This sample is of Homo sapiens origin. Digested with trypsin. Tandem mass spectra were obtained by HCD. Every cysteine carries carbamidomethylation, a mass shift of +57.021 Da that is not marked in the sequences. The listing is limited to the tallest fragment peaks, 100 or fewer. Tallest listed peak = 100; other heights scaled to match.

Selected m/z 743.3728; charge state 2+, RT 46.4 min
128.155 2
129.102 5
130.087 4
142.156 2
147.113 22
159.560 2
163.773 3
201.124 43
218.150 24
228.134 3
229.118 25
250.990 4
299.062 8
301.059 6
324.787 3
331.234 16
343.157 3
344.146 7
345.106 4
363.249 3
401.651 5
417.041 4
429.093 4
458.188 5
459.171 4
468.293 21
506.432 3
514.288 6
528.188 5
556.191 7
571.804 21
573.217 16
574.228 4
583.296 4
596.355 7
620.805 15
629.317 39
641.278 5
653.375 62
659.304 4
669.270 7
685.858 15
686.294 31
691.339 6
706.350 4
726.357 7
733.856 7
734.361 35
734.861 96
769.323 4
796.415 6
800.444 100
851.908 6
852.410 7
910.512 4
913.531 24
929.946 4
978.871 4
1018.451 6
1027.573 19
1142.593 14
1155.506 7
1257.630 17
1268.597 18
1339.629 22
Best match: DLDDNLFGQHLAK
Confidence in the match: 0.99
Alternative assignments: n/a
Modified residues: none
Error: +3.4 ppm
Share of listed intensity explained: 85%
Fragment matches: 129.102 (y1-H2O), 130.087 (y1-NH3), 147.113 (y1), 201.124 (a2), 218.150 (y2), 228.134 (internal-NL), 229.118 (b2), 331.234 (y3), 344.146 (b3), 345.106 (internal-DDN), 458.188 (internal-LDDN), 459.171 (b4), 468.293 (y4), 514.288 (y9(2+)), 556.191 (b5-NH3), 571.804 (y10(2+)), 573.217 (b5), 596.355 (y5), 620.805 (y11-NH3(2+)), 629.317 (y11(2+)), 653.375 (y6), 669.270 (b6-NH3), 685.858 (y12(2+)), 686.294 (b6), 734.361 (precursor-H2O(2+)), 734.861 (precursor-NH3(2+)), 800.444 (y7), 913.531 (y8), 1018.451 (b9), 1027.573 (y9), 1142.593 (y10), 1155.506 (b10), 1257.630 (y11), 1268.597 (b11), 1339.629 (b12)